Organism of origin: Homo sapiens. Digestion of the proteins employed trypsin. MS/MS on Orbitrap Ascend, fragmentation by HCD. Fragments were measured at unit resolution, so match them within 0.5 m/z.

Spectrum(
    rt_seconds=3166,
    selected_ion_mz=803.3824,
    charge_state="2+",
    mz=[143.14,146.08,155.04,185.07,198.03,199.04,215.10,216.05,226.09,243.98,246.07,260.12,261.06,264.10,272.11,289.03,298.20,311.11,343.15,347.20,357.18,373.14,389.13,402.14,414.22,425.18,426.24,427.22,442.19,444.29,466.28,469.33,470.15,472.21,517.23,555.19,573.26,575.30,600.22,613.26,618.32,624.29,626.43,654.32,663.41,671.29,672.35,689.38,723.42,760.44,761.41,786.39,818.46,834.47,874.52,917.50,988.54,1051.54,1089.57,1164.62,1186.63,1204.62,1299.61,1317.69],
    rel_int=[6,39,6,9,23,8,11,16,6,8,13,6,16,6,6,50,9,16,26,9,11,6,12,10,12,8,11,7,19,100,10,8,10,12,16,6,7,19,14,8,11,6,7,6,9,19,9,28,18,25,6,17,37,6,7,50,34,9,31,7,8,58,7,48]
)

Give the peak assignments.
260.12 (y2), 347.20 (y3), 444.29 (y4), 575.30 (y5), 818.46 (y7), 917.50 (y8), 988.54 (y9), 1089.57 (y10), 1204.62 (y11), 1317.69 (y12), 289.03 (b2), 402.14 (b3), 517.23 (b4), 618.32 (b5), 426.24 (y4-H2O), 1186.63 (y11-H2O), 1299.61 (y12-H2O), 272.11 (b2-NH3), 600.22 (b5-H2O), 671.29 (b6-H2O), 261.06 (a2), 689.38 (y6 or b6)

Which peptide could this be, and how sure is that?
(+57.02)-AC(+57.02)LDTAVENMPSLK (high)

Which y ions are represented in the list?
y2, y3, y4, y5, y7, y8, y9, y10, y11 and y12.

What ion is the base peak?
The signal at m/z 444.29 corresponds to y4, namely the last 4 residues (PSLK), charge 1+.

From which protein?
Fatty acid synthase (FASN, P49327), residues 1226 to 1239.

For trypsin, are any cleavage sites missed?
Zero.